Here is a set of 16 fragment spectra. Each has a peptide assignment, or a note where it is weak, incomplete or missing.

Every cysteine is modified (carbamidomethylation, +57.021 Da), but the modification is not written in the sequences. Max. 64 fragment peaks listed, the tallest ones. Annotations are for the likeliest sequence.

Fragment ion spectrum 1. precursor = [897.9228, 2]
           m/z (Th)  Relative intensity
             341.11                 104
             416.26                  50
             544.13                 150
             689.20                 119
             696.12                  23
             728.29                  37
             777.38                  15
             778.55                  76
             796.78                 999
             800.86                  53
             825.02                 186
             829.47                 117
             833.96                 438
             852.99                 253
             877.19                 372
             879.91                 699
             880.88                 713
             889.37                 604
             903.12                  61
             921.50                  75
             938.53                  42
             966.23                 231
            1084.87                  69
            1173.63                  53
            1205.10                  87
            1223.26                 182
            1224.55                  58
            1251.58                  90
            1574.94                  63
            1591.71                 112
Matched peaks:
| m/z | ion |
|---|---|
| 544.13 | y_6 |
| 728.29 | b_7 |
| 1251.58 | b_11 |
| 1591.71 | b_15 |
| 796.78 | b_15 2+ |
| 825.02 | b_16 2+ |
| 938.53 | a_9 |
| 829.47 | y_8 or b_8 |
| 966.23 | y_9 or b_9 |
| 889.37 | prec-H2O 2+ |
Best hit: TSGE[Methyl]TTHTHREPAGDGK [0.30]

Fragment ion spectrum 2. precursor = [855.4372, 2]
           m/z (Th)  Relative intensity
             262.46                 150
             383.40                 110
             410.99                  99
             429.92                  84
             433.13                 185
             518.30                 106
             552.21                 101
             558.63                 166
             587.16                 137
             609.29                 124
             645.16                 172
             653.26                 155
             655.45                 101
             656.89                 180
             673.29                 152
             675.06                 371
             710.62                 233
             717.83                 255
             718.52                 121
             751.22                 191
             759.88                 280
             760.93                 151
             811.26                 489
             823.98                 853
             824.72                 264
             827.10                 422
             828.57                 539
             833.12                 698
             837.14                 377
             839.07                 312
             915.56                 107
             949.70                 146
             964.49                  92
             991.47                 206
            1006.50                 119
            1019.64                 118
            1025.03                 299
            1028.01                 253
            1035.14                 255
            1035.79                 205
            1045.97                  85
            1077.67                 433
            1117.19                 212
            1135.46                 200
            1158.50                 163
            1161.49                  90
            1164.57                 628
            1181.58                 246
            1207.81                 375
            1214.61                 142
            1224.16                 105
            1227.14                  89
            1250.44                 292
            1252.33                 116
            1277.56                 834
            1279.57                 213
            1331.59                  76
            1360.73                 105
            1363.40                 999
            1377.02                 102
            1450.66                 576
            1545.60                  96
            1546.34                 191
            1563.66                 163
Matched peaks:
| m/z | ion |
|---|---|
| 718.52 | y_6 |
| 964.49 | y_8 |
| 1164.57 | y_10 |
| 1277.56 | y_11 |
| 433.13 | b_4 |
| 675.06 | b_6 |
| 1135.46 | b_10 |
| 1250.44 | b_11 |
| 1363.40 | b_12 |
| 1450.66 | b_13 |
| 1563.66 | b_14 |
| 1545.60 | b_14-H2O |
| 518.30 | y_9 2+ or a_5 |
Best hit: ADM[Oxidation]VIEAVFE[Methyl]DLSLK [0.85]
Formula: C76H124N16O26S
Cleavages seen: 10 of 14
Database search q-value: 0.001

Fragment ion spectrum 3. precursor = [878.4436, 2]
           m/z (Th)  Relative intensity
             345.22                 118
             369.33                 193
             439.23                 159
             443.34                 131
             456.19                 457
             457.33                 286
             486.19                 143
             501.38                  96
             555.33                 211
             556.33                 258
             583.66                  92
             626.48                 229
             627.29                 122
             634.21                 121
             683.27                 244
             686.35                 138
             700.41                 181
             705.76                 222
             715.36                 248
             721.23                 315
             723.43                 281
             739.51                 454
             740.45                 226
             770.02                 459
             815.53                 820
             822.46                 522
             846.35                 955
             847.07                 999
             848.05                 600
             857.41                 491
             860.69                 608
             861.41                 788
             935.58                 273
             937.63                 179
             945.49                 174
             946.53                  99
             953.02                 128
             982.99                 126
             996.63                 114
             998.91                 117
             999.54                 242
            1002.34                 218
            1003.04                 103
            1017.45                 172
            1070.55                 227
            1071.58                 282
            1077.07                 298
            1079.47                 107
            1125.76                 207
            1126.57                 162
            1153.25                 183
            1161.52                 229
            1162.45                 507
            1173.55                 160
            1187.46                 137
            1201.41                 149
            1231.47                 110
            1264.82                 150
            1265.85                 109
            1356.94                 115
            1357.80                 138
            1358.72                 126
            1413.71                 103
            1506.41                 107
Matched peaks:
| m/z | ion |
|---|---|
| 369.33 | y_3 |
| 456.19 | y_4 |
| 555.33 | y_5 |
| 626.48 | y_6 |
| 739.51 | y_7 |
| 1070.55 | y_10 |
| 1356.94 | y_13 |
| 686.35 | b_7 |
| 1017.45 | b_10 |
| 439.23 | b_5-H2O or y_4-NH3 |
| 999.54 | y_9 or b_10-H2O |
| 627.29 | y_6 13C |
| 740.45 | y_7 13C |
Best hit: [Acetyl]-ASQAGQTALM[Oxidation]LAVSHGR [0.75]

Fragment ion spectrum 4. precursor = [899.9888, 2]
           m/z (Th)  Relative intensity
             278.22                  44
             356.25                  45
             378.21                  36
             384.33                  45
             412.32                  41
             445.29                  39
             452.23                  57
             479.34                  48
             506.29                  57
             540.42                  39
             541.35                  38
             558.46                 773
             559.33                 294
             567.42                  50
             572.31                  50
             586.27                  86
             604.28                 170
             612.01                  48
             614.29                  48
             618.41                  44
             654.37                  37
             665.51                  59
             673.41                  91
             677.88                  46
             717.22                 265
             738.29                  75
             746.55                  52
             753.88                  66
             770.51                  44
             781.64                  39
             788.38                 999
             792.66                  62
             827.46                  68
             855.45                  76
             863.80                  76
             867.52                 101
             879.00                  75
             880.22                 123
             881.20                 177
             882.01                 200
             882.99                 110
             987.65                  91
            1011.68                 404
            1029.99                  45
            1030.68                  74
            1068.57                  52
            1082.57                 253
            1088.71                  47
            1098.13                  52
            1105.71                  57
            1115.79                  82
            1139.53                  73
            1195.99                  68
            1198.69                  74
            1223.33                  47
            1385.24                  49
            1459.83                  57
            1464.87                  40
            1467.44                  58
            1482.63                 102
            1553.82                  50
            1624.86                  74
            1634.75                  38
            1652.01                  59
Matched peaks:
| m/z | ion |
|---|---|
| 445.29 | y_4 |
| 558.46 | y_5 |
| 673.41 | y_6 |
| 1011.68 | y_9 |
| 506.29 | y_9 2+ |
| 1082.57 | y_10 |
| 604.28 | b_5 |
| 717.22 | b_6 |
| 788.38 | b_7 |
| 1482.63 | b_13 |
| 1553.82 | b_14 |
| 1624.86 | b_15 |
| 540.42 | y_5-H2O |
| 586.27 | b_5-H2O |
| 770.51 | b_7-H2O |
| 1464.87 | b_13-H2O |
| 559.33 | y_5 13C |
Best hit: [Delta:H(2)C(2)]-VYDSLLALPQDLQAAR [0.85]
Cleavages seen: 9 of 15
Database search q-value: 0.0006

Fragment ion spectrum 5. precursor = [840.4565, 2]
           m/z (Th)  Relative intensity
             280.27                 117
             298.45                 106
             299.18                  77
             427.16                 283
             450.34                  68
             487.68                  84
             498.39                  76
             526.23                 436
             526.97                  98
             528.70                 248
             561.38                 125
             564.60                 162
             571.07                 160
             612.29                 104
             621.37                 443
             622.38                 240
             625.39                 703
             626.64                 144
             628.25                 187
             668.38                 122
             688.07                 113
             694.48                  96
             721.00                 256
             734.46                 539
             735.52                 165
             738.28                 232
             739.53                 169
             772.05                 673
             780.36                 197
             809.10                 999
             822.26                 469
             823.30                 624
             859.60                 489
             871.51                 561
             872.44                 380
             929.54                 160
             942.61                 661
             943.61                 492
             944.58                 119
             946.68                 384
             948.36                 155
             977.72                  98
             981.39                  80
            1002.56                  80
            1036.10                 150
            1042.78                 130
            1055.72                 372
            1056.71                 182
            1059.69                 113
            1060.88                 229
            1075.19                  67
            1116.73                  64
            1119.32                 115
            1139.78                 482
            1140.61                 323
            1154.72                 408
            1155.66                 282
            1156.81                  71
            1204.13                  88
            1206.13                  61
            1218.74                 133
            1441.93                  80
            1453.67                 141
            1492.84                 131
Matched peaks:
| m/z | ion |
|---|---|
| 450.34 | y_4 |
| 621.37 | y_7 |
| 734.46 | y_8 |
| 871.51 | y_9 |
| 942.61 | y_10 |
| 1055.72 | y_11 |
| 528.70 | y_11 2+ |
| 1154.72 | y_12 |
| 1453.67 | y_15 |
| 298.45 | b_3 |
| 427.16 | b_4 |
| 526.23 | b_5 |
| 625.39 | b_6 |
| 738.28 | b_7 |
| 946.68 | b_9 |
| 1059.69 | b_10 |
| 1116.73 | b_11 |
| 280.27 | b_3-H2O |
| 498.39 | a_5 |
| 622.38 | y_7 13C |
| 735.52 | y_8 13C |
| 872.44 | y_9 13C |
| 943.61 | y_10 13C |
| 1056.71 | y_11 13C |
Best hit: [Delta:H(2)C(2)]-VTAEVVLAHLGGGSTSR [0.85]
Cleavages seen: 11 of 16
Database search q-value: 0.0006

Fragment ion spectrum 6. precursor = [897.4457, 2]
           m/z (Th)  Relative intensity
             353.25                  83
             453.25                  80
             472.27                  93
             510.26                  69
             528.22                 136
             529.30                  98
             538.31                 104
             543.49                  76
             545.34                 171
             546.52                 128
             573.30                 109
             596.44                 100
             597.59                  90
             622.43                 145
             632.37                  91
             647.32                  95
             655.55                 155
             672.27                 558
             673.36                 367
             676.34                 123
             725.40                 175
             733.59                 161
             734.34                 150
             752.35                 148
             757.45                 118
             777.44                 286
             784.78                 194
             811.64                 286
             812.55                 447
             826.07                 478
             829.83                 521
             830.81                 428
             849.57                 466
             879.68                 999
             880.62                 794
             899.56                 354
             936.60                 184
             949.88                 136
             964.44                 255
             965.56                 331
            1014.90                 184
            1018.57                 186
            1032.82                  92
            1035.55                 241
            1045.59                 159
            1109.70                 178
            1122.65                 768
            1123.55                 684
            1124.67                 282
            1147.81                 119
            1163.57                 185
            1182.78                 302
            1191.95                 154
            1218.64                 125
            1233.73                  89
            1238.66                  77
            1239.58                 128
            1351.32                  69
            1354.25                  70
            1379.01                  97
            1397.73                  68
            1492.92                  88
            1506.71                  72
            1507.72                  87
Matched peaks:
| m/z | ion |
|---|---|
| 545.34 | y_4 |
| 632.37 | y_5 |
| 733.59 | y_6 |
| 964.44 | y_8 |
| 1035.55 | y_9 |
| 1122.65 | y_10 |
| 573.30 | b_5 |
| 672.27 | b_6 |
| 1506.71 | b_14 |
| 1018.57 | y_9-NH3 |
| 655.55 | b_6-NH3 |
| 812.55 | b_8-H2O |
| 1123.55 | y_10 13C |
Best hit: [Acetyl]-IFVGNVSAACTSQELR [0.80]

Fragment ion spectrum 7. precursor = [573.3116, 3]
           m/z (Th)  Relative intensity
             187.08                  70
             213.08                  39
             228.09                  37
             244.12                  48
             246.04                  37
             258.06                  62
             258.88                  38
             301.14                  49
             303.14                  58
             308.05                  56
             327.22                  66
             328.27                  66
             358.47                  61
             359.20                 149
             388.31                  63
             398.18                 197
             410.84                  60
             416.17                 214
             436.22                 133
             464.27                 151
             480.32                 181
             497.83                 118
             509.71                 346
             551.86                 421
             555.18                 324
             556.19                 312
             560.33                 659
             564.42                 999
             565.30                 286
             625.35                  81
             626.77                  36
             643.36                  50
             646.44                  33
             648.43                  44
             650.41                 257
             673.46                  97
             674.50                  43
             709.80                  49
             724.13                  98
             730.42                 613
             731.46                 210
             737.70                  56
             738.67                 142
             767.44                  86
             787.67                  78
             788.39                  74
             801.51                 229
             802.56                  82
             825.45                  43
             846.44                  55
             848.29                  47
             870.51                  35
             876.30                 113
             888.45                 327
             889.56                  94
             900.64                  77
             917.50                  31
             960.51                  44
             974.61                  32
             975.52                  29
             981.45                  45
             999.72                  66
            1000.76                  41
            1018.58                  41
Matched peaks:
| m/z | ion |
|---|---|
| 846.44 | y_8 |
| 917.50 | y_9 |
| 974.61 | y_10 |
| 551.86 | y_12 2+ |
| 244.12 | b_2 |
| 301.14 | b_3 |
| 388.31 | b_4 |
| 436.22 | b_10 2+ |
| 625.35 | b_14 2+ |
Best hit: SRGSRAAGGAPSPPPPVR selected as M+1 [0.55]

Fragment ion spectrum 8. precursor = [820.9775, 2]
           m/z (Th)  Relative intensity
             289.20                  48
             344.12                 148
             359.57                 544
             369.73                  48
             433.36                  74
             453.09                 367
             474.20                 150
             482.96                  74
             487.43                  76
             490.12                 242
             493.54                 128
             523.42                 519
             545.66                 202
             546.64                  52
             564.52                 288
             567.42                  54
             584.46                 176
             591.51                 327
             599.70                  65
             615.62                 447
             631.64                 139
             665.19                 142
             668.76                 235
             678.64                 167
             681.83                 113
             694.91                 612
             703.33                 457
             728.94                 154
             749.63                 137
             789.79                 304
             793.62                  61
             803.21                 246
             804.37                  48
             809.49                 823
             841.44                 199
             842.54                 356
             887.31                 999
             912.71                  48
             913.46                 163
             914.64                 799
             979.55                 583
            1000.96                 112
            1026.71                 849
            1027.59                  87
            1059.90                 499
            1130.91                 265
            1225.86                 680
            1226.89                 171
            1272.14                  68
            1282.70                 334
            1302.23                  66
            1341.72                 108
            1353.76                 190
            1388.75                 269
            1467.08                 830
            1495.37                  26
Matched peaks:
| m/z | ion |
|---|---|
| 487.43 | y_4 |
| 615.62 | y_5 |
| 912.71 | y_8 |
| 1059.90 | y_9 |
| 1130.91 | y_10 |
| 1026.71 | b_10 |
| 1225.86 | b_12 |
| 1467.08 | b_14 |
| 493.54 | b_5-H2O |
| 564.52 | b_6-H2O |
| 1027.59 | b_10 13C |
| 1226.89 | b_12 13C |
Best hit: [Delta:H(2)C(2)]-AAQLTAFALLQAQLR [0.85]
Cleavages seen: 7 of 14
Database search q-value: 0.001

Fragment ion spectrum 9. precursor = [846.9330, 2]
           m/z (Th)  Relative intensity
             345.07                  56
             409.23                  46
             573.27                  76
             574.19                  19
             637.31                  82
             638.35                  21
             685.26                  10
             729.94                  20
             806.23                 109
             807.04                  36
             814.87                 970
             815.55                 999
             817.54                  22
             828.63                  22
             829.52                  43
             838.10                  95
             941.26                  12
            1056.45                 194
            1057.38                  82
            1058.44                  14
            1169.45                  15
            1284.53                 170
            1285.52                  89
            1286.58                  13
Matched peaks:
| m/z | ion |
|---|---|
| 409.23 | y_3 |
| 637.31 | y_5 |
| 685.26 | b_6 |
| 828.63 | b_7 |
| 1056.45 | b_9 |
| 1169.45 | b_10 |
| 1284.53 | b_11 |
| 838.10 | prec-H2O 2+ |
| 638.35 | y_5 13C |
| 1057.38 | b_9 13C |
| 1285.52 | b_11 13C |
Best hit: RTVQSLE[Methyl]IDLDSM[Oxidation]R [0.35]

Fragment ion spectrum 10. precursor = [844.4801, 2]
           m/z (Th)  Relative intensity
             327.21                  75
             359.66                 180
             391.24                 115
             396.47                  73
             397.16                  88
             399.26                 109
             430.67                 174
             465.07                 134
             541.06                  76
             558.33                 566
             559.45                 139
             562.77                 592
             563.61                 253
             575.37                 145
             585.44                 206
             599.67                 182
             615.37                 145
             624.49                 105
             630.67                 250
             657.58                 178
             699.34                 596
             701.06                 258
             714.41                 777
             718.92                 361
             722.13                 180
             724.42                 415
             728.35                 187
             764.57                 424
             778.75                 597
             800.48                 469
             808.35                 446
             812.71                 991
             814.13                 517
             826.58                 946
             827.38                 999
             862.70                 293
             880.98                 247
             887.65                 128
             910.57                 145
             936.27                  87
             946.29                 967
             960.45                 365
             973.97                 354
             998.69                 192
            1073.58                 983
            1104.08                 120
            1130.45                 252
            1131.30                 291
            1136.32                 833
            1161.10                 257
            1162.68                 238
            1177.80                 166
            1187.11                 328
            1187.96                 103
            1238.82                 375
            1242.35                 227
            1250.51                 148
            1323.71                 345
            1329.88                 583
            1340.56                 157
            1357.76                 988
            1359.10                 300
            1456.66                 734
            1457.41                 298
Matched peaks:
| m/z | ion |
|---|---|
| 558.33 | y_5 |
| 714.41 | y_7 |
| 960.45 | y_9 |
| 1073.58 | y_10 |
| 615.37 | b_5 |
| 728.35 | b_6 |
| 827.38 | b_7 |
| 1357.76 | b_12 |
| 1456.66 | b_13 |
| 559.45 | y_5 13C |
Best hit: [Delta:H(2)C(2)]-YLAQIIVM[Oxidation]GVQVVGR [0.85]
Cleavages seen: 7 of 14
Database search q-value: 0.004

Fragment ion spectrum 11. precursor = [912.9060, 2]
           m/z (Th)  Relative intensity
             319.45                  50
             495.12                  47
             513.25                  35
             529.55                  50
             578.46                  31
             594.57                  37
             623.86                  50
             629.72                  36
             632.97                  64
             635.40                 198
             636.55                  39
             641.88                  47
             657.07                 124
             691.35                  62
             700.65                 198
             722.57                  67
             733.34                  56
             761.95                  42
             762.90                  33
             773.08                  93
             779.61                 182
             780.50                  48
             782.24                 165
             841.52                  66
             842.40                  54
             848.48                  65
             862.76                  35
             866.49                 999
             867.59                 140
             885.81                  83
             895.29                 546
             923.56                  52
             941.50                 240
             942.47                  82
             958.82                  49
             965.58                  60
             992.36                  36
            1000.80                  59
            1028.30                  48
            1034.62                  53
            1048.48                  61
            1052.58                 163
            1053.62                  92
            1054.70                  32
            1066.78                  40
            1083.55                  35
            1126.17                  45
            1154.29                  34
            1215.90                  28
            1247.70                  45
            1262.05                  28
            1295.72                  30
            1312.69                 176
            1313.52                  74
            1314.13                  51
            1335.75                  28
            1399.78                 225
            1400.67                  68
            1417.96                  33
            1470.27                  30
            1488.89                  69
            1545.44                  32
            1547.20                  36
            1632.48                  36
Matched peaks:
| m/z | ion |
|---|---|
| 578.46 | y_6 |
| 635.40 | y_7 |
| 722.57 | y_8 |
| 779.61 | y_9 |
| 866.49 | y_10 |
| 965.58 | y_11 |
| 1052.58 | y_12 |
| 1312.69 | y_14 |
| 657.07 | y_14 2+ |
| 1399.78 | y_15 |
| 700.65 | y_15 2+ |
| 782.24 | y_16 2+ |
| 513.25 | b_4 |
| 1247.70 | b_12 |
| 848.48 | y_10-H2O |
| 1034.62 | y_12-H2O |
| 1295.72 | y_14-NH3 |
| 773.08 | y_16-H2O 2+ |
| 941.50 | b_8-H2O |
| 636.55 | y_7 13C |
| 780.50 | y_9 13C |
| 867.59 | y_10 13C |
| 942.47 | b_8-H2O 13C |
| 1053.62 | y_12 13C |
| 1313.52 | y_14 13C |
| 1400.67 | y_15 13C |
Best hit: [Acetyl]-GYYSPYSVSGSGSTAGSR [0.70]

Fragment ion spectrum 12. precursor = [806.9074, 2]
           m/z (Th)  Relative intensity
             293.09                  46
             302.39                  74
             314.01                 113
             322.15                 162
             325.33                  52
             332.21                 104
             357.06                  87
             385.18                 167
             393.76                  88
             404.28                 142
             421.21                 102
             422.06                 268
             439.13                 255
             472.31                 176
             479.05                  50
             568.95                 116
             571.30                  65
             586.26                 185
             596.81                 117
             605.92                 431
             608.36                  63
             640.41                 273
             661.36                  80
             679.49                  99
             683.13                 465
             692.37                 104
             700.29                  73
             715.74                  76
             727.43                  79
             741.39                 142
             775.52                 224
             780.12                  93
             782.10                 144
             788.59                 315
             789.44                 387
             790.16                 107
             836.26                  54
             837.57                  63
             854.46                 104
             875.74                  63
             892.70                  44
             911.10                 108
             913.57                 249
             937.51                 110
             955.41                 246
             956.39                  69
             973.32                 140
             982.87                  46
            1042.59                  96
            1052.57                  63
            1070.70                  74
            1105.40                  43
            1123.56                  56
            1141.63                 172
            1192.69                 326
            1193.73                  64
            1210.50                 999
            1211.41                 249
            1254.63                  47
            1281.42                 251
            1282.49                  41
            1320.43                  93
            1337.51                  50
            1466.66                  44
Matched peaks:
| m/z | ion |
|---|---|
| 472.31 | y_4 |
| 640.41 | y_6 |
| 741.39 | y_7 |
| 913.57 | y_9 |
| 1042.59 | y_10 |
| 1210.50 | y_12 |
| 605.92 | y_12 2+ |
| 332.21 | b_3 |
| 571.30 | b_6 |
| 700.29 | b_7 |
| 973.32 | b_10 |
| 1070.70 | b_11 |
| 1141.63 | b_12 |
| 1337.51 | b_14 |
| 1466.66 | b_15 |
| 683.13 | y_14-H2O 2+ |
| 314.01 | b_3-H2O |
| 385.18 | b_4-H2O |
| 854.46 | b_9-H2O |
| 955.41 | b_10-H2O |
| 1052.57 | b_11-H2O |
| 1123.56 | b_12-H2O |
| 956.39 | b_10-H2O 13C |
| 1211.41 | y_12 13C |
Best hit: SE[Methyl]TAPAETATPAPVEK [0.85]
Formula: C69H113N17O27
Cleavages seen: 10 of 15
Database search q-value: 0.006

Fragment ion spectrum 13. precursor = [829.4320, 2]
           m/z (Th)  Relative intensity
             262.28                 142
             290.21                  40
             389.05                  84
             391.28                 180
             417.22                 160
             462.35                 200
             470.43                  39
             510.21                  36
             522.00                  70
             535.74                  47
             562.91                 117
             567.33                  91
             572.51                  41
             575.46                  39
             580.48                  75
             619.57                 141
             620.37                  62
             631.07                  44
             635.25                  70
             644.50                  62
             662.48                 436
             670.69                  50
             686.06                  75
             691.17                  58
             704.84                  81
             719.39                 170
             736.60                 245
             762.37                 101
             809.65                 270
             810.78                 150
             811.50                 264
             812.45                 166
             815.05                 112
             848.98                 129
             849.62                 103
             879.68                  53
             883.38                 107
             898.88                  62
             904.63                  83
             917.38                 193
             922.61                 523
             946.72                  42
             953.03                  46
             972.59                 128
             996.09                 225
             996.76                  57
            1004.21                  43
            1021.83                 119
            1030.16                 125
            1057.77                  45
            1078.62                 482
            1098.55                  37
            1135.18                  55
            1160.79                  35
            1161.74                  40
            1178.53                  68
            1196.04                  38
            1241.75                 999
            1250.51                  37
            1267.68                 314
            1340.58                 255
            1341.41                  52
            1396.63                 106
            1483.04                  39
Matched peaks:
| m/z | ion |
|---|---|
| 262.28 | y_2 |
| 391.28 | y_3 |
| 462.35 | y_4 |
| 575.46 | y_5 |
| 662.48 | y_6 |
| 809.65 | y_7 |
| 922.61 | y_8 |
| 1021.83 | y_9 |
| 1078.62 | y_10 |
| 1241.75 | y_11 |
| 1340.58 | y_12 |
| 417.22 | b_3 |
| 580.48 | b_4 |
| 736.60 | b_6 |
| 849.62 | b_7 |
| 996.76 | b_8 |
| 1267.68 | b_11 |
| 1396.63 | b_12 |
| 644.50 | y_6-H2O |
| 904.63 | y_8-H2O |
| 619.57 | b_5-H2O |
| 719.39 | b_6-NH3 |
| 290.21 | a_2 |
| 810.78 | y_7 13C |
| 1341.41 | y_12 13C |
Best hit: [Delta:H(2)C(2)]-QYVYGVLFSLAESR [0.85]
Cleavages seen: 11 of 13
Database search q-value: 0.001

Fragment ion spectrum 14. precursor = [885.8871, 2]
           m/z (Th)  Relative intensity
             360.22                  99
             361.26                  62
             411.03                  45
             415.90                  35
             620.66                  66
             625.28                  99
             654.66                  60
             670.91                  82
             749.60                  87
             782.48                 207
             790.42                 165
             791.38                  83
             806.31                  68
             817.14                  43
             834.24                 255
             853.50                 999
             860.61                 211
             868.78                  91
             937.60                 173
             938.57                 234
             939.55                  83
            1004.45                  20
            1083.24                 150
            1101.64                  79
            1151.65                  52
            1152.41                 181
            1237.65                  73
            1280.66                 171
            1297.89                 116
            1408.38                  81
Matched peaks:
| m/z | ion |
|---|---|
| 620.66 | y_5 |
| 749.60 | y_6 |
| 937.60 | y_8 |
| 1237.65 | y_10 |
| 360.22 | b_3 |
| 834.24 | b_7 |
| 1151.65 | b_10 |
| 1004.45 | b_9-H2O |
| 806.31 | a_7 |
Best hit: SE[Methyl]ESSHYSTEKESEK [0.45]; alternatively SEE[Methyl]SSHYSTEKESEK [0.45]

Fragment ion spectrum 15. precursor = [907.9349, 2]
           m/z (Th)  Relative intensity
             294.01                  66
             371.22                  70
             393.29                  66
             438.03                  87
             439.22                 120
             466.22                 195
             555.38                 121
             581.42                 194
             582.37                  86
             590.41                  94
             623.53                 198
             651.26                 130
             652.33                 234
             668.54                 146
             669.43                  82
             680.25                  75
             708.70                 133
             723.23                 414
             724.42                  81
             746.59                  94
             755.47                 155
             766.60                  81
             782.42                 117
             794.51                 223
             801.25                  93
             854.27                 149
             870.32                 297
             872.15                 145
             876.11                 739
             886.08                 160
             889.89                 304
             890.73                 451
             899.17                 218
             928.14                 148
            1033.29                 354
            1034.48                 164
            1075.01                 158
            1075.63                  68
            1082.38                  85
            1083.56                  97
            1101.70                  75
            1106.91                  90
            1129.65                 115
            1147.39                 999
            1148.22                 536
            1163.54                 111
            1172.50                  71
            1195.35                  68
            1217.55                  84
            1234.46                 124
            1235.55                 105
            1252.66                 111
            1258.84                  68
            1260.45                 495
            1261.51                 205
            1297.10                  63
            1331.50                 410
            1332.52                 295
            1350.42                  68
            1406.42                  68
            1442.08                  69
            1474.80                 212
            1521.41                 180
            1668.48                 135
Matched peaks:
| m/z | ion |
|---|---|
| 294.01 | y_2 |
| 581.42 | y_5 |
| 652.33 | y_6 |
| 723.23 | y_7 |
| 870.32 | y_8 |
| 1033.29 | y_9 |
| 1147.39 | y_10 |
| 1260.45 | y_11 |
| 1331.50 | y_12 |
| 1474.80 | y_13 |
| 794.51 | y_14 2+ |
| 555.38 | b_5 |
| 668.54 | b_6 |
| 782.42 | b_7 |
| 1163.54 | b_10 |
| 1234.46 | b_11 |
| 1406.42 | b_13 |
| 1521.41 | b_14 |
| 1668.48 | b_15 |
| 651.26 | b_6-NH3 |
| 1075.63 | b_9-NH3 |
| 1217.55 | b_11-NH3 |
| 466.22 | y_4 or b_4-H2O |
| 899.17 | prec-H2O 2+ |
| 582.37 | y_5 13C |
| 669.43 | b_6 13C |
| 724.42 | y_7 13C |
| 1034.48 | y_9 13C |
| 1148.22 | y_10 13C |
| 1235.55 | b_11 13C |
| 1261.51 | y_11 13C |
Best hit: LNLE[Methyl]AINYM[Oxidation]AADGDFK [0.90]
Formula: C80H123N19O27S
Cleavages seen: 13 of 15
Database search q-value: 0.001

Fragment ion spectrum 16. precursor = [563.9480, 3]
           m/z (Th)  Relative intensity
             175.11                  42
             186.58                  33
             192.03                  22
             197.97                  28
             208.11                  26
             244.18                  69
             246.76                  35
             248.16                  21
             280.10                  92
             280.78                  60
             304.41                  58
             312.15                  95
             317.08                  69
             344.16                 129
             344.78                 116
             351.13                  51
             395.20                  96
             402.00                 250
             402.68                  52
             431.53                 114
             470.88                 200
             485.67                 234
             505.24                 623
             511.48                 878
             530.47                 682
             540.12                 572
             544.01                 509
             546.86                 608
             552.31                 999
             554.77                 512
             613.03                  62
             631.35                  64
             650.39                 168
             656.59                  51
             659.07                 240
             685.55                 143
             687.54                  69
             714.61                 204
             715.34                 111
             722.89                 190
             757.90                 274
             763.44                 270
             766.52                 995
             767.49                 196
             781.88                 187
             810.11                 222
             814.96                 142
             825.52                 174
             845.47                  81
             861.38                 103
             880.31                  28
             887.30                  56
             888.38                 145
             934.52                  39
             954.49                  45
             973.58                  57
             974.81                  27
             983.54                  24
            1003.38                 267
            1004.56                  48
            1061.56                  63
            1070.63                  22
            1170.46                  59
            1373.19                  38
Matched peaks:
| m/z | ion |
|---|---|
| 248.16 | y_2 |
| 280.10 | y_5 2+ |
| 687.54 | y_6 |
| 344.16 | y_6 2+ |
| 402.00 | y_7 2+ |
| 530.47 | y_9 2+ |
| 659.07 | y_11 2+ |
| 722.89 | y_12 2+ |
| 766.52 | y_13 2+ |
| 511.48 | y_13 3+ |
| 810.11 | y_14 2+ |
| 631.35 | b_6 |
| 888.38 | b_8 |
| 1003.38 | b_9 |
| 650.39 | b_12 2+ |
| 763.44 | b_14-H2O 2+ |
| 1004.56 | b_9 13C |
Best hit: ASSQQEKEDKPAE[Methyl]TK [0.85]
Formula: C69H116N20O29
Cleavages seen: 10 of 14
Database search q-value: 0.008

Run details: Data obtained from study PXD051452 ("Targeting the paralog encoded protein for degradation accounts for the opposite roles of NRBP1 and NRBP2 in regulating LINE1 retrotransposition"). The specimen is from Homo sapiens. Enzyme: trypsin. Fragments were measured at unit resolution, so match them within 0.5 m/z.